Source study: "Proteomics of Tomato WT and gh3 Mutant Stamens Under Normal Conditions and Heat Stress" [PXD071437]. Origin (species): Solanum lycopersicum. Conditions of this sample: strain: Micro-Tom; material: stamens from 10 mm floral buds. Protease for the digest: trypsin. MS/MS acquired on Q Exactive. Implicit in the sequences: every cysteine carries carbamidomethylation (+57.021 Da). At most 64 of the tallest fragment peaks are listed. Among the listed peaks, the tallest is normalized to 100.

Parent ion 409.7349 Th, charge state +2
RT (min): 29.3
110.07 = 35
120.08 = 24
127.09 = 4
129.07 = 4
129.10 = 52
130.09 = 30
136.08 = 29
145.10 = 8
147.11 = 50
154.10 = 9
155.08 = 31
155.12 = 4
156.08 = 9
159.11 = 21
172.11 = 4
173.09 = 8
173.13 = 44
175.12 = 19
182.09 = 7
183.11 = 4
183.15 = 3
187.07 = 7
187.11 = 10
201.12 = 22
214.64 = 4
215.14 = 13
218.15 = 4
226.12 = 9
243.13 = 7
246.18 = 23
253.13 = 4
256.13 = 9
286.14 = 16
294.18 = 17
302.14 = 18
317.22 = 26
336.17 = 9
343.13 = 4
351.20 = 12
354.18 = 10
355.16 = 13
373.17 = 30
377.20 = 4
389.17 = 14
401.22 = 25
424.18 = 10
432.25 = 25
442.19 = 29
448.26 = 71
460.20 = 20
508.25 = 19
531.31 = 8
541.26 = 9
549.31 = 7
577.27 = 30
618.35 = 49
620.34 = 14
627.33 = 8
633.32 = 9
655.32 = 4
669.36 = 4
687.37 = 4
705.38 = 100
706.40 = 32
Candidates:
1. ISSVDAVK [99%]
Mods: none
Bond coverage: 7 of 7
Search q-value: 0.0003
Protein: Reticulon-like protein (LOC101260015, A0A3Q7G2N3)
Stretches of unproven order: none
Ion assignments:
110.07 = 35 (unassigned)
120.08 = 24 (unassigned)
127.09 = 4 (unassigned)
129.07 = 4 (unassigned)
129.10 = 52 (y1-H2O)
130.09 = 30 (y1-NH3)
136.08 = 29 (unassigned)
145.10 = 8 (unassigned)
147.11 = 50 (y1)
154.10 = 9 (unassigned)
155.08 = 31 (unassigned)
155.12 = 4 (unassigned)
156.08 = 9 (unassigned)
159.11 = 21 (unassigned)
172.11 = 4 (unassigned)
173.09 = 8 (unassigned)
173.13 = 44 (a2)
175.12 = 19 (unassigned)
182.09 = 7 (unassigned)
183.11 = 4 (b2-H2O)
183.15 = 3 (unassigned)
187.07 = 7 (unassigned)
187.11 = 10 (unassigned)
201.12 = 22 (b2)
214.64 = 4 (unassigned)
215.14 = 13 (unassigned)
218.15 = 4 (unassigned)
226.12 = 9 (unassigned)
243.13 = 7 (unassigned)
246.18 = 23 (y2)
253.13 = 4 (unassigned)
256.13 = 9 (unassigned)
286.14 = 16 (internal-VDA)
294.18 = 17 (unassigned)
302.14 = 18 (internal-SVD)
317.22 = 26 (y3)
336.17 = 9 (unassigned)
343.13 = 4 (unassigned)
351.20 = 12 (unassigned)
354.18 = 10 (unassigned)
355.16 = 13 (unassigned)
373.17 = 30 (internal-SVDA)
377.20 = 4 (unassigned)
389.17 = 14 (internal-SSVD)
401.22 = 25 (unassigned)
424.18 = 10 (unassigned)
432.25 = 25 (y4)
442.19 = 29 (unassigned)
448.26 = 71 (unassigned)
460.20 = 20 (unassigned)
508.25 = 19 (unassigned)
531.31 = 8 (y5)
541.26 = 9 (unassigned)
549.31 = 7 (unassigned)
577.27 = 30 (unassigned)
618.35 = 49 (y6)
620.34 = 14 (unassigned)
627.33 = 8 (unassigned)
633.32 = 9 (unassigned)
655.32 = 4 (unassigned)
669.36 = 4 (unassigned)
687.37 = 4 (y7-H2O)
705.38 = 100 (y7)
706.40 = 32 (unassigned)
Probable co-eluting peptide: QAATPGFK/2 at m/z 410.22, with y2 294.18, y3 351.20, y4 448.26, y5 549.31, y6 620.34